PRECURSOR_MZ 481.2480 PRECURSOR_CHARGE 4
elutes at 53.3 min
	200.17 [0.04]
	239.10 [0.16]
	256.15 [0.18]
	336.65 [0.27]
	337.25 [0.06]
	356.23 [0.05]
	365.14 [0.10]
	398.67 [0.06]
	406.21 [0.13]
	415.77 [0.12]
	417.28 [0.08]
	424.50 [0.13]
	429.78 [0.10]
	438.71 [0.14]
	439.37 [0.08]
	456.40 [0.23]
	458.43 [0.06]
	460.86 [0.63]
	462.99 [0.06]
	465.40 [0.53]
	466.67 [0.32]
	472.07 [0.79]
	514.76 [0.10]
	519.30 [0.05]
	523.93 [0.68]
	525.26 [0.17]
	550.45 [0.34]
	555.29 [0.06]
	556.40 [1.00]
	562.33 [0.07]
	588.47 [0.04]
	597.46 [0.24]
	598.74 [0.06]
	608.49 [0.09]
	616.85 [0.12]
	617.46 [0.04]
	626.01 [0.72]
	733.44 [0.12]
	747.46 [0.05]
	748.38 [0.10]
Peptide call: VRPGDM(ox)GFDAVHLNLHK
Conf.: 90%
Modifications: oxidation on M6; Molecular formula: C84H132N26O24S; Calculated monoisotopic mass: 1920.9629 Da; Backbone bonds with an ion: 6 of 16; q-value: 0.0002; From protein: Probable glycine dehydrogenase (decarboxylating) subunit 2 (gcvPB, A6QH79); Location: 257-273; Taxon: Staphylococcus aureus; Residues the ladder does not order: P3-D5, D9-K17
Fragment annotation: b2-NH3 at 239.10; b2 at 256.15; b6 2+ at 336.65; b7 2+ at 365.14; y10 3+ at 398.67; b8-H2O 2+ at 429.78; b8 2+ at 438.71; y8 2+ or y12 3+ at 466.67; y9-H2O 2+ at 514.76; y9 2+ at 523.93; b5 at 525.26; y15 3+ at 556.40; y10-H2O 2+ at 588.47; y10 2+ at 597.46; y16 3+ at 608.49; y11-H2O 2+ at 616.85; y11 2+ at 626.01

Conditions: Source species: Staphylococcus aureus subsp. aureus str. Newman. Sample details: strain: Newman; material: cells; medium: chemically defined medium without methionine; treatment: methionine addition after methionine deprivation; dose: 10 mM methionine; time: 60 min after methionine addition; method: Orbitrap Elite, label-free. Peptides were generated by digestion with trypsin. Dissociation method: CID. The fragment scans are low resolution (about ±0.5 m/z).